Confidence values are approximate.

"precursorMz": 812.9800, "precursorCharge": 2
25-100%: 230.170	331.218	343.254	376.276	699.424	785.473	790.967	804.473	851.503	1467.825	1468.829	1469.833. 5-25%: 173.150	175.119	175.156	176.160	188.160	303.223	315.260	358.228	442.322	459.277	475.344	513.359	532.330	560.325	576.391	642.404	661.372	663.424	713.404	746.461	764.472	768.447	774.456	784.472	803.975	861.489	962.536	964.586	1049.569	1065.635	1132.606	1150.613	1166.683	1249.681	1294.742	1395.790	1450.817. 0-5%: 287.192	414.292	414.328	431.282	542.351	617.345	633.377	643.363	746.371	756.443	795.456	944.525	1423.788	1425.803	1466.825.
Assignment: [TMT6plex]-TQTTLSTSTVK[TMT6plex]
Reliability: 99%
Next best: none in contention
Mods: a TMT 6/10/11-plex tag on the N-terminus and a TMT 6/10/11-plex tag on K11
Chemical formula: C64[13C]8H127N15[15N]2O24
Monoisotopic mass: 1623.9449 Da
Intensity explained: 54%
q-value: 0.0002
Source protein: Threonine synthase (Synpcc7942_1782, Q31MA7)
Residues: 2-12
Organism: Synechococcus elongatus
Stretches of unproven order: none
Interpreted peaks:
| m/z | ion |
|---|---|
| 230.170 | tag ion |
| 303.223 | a1 |
| 331.218 | b1 |
| 376.276 | y1 |
| 431.282 | a2 |
| 459.277 | b2 |
| 475.344 | y2 |
| 532.330 | a3 |
| 560.325 | b3 |
| 576.391 | y3 |
| 633.377 | a4 |
| 643.363 | b4-H2O |
| 661.372 | b4 |
| 663.424 | y4 |
| 746.461 | y5-H2O |
| 756.443 | b5-H2O |
| 764.472 | y5 |
| 774.456 | b5 |
| 803.975 | precursor-H2O 2+ |
| 804.473 | precursor-NH3 2+ |
| 851.503 | y6 |
| 861.489 | b6 |
| 944.525 | b7-H2O |
| 962.536 | b7 |
| 964.586 | y7 |
| 1049.569 | b8 |
| 1065.635 | y8 |
| 1132.606 | b9-H2O |
| 1150.613 | b9 |
| 1166.683 | y9 |
| 1249.681 | b10 |
| 1294.742 | y10 |

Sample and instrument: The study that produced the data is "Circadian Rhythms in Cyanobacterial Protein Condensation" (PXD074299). Sample source (organism): Synechococcus elongatus PCC 7942 = FACHB-805. Pellet and supernatant proteins chloroform-methanol extracted, trypsin digested, TMT labelled and fractionated; nano C18 Reprosil column, 180 min ACN gradient, Orbitrap Fusion Lumos DDA top20 HCD. Conditions of this sample: strain: PCC 7942; time: dusk; extract: insoluble pellet fraction. Protease: trypsin. Instrument: Orbitrap Fusion Lumos (fragmentation by HCD).